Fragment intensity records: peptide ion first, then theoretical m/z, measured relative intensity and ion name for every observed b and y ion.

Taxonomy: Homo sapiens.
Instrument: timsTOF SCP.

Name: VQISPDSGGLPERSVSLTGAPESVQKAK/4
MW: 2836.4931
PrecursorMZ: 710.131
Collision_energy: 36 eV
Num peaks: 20
228.134 78 b2+
341.218 30 b3+
428.250 42 b4+
443.753 100 y8++
474.303 76 y4+
558.306 93 y11++
573.372 65 y5+
660.404 33 y6+
727.362 78 b7+
789.446 93 y7+
805.413 73 b16++
841.405 42 b9+
886.499 71 y8+
942.513 55 y18++
954.489 28 b10+
957.536 72 y9+
976.508 37 b20++
1014.558 26 y10+
1025.034 60 b21++
1315.722 67 y13+

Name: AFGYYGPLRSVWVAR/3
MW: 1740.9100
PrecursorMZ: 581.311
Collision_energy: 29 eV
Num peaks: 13
276.134 42 b3+
345.224 23 y3+
439.198 18 b4+
493.798 43 y8++
531.304 11 y4+
542.325 41 y9++
570.835 100 y10++
652.367 49 y11++
717.404 17 y6+
733.899 56 y12++
762.410 86 y13++
784.406 39 b14++
835.944 52 y14++

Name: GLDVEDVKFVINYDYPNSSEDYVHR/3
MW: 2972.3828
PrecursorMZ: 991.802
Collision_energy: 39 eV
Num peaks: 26
286.140 56 b3+
312.178 71 y2+
385.208 10 b4+
411.246 18 y3+
496.725 37 y8++
514.251 35 b5+
551.793 44 b10++
574.310 55 y4+
602.273 88 y10++
629.278 48 b6+
665.356 69 b12++
683.805 79 y11++
689.337 58 y5+
728.346 41 b7+
741.318 88 y12++
804.401 72 b14++
905.411 33 y7+
934.459 50 b16++
991.481 100 b17++
992.443 27 y8+
1003.509 20 b9+
1078.513 9 b19++
1102.578 21 b10+
1106.486 9 y9+
1123.529 44 y18++
1203.539 44 y10+